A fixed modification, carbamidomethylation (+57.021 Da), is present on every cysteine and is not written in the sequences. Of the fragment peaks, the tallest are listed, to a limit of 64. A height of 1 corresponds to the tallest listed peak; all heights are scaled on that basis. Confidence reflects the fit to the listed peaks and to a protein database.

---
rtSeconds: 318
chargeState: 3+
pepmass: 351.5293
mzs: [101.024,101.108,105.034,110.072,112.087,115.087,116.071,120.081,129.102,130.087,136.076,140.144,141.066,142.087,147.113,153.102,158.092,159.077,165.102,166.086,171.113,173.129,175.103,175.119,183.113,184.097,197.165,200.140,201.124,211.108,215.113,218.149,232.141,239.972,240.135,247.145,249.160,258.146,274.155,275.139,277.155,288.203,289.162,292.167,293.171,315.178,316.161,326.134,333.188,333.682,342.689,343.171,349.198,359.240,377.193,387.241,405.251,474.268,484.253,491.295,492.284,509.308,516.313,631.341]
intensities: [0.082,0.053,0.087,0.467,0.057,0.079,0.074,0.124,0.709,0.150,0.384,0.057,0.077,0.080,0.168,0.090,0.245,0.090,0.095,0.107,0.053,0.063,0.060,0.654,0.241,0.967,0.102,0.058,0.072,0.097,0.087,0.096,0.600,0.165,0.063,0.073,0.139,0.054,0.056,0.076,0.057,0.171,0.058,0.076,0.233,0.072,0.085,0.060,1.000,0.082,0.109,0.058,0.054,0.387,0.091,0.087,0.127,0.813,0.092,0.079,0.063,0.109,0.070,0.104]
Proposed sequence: KYLSK[Succinyl]TGR [very strong]
Modifications: succinylation on K5
Intensity explained: 47%
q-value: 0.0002
Protein match: Aconitate hydratase, mitochondrial (Aco2, Q99KI0)
Protein's organism: Mus musculus
Peak identities: 175.12 -> y1; 232.14 -> y2; 333.19 -> y3; 292.17 -> b2; 405.25 -> b3; 492.28 -> b4; 158.09 -> y1-NH3; 215.11 -> y2-NH3; 315.18 -> y3-H2O; 316.16 -> y3-NH3; 274.16 -> b2-H2O; 275.14 -> b2-NH3; 387.24 -> b3-H2O; 474.27 -> b4-H2O; 101.11 -> a1; 141.07 -> internal TG-H2O; 159.08 -> internal TG; 173.13 -> internal LS-CO; 183.11 -> internal LS-H2O; 201.12 -> internal LS; 249.16 -> internal YL-CO; 277.16 -> internal YL; 112.09 -> imm(R-NH3); 136.08 -> imm(Y)

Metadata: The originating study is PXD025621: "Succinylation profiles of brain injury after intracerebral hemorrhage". The sample was prepared from Mus musculus. Proteolysis was carried out with trypsin. Instrument used: Q Exactive HF. Fragmentation used: HCD.